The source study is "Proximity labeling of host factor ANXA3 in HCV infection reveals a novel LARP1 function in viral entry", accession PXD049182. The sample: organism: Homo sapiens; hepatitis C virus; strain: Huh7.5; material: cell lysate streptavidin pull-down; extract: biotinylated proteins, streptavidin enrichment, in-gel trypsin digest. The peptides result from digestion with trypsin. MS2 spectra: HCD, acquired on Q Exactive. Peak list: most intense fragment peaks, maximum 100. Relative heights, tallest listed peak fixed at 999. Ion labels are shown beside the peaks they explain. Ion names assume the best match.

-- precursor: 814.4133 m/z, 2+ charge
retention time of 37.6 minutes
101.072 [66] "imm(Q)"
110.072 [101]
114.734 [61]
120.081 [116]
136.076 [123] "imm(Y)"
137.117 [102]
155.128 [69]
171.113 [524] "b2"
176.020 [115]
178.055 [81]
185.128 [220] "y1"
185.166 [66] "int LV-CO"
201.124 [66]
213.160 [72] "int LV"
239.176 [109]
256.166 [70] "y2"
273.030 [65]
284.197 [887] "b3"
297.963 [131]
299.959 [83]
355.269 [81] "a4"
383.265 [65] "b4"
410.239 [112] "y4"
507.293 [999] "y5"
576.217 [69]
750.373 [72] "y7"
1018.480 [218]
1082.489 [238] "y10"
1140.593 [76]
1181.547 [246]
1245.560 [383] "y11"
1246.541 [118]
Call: VALVYGQM(+15.99)NEPPGAR(+10.01) (0.99)
Theoretical neutral mass: 1626.8063 Da
Precursor mass error: +3.5 ppm
Intensity explained: 69%
From protein: ATP synthase F(1) complex subunit beta, mitochondrial (ATP5F1B, P06576)
Neutral mass: 1626.812 Da
Residues whose order the peaks leave open: V1-A2, G6-M8, N9-E10, P12-G13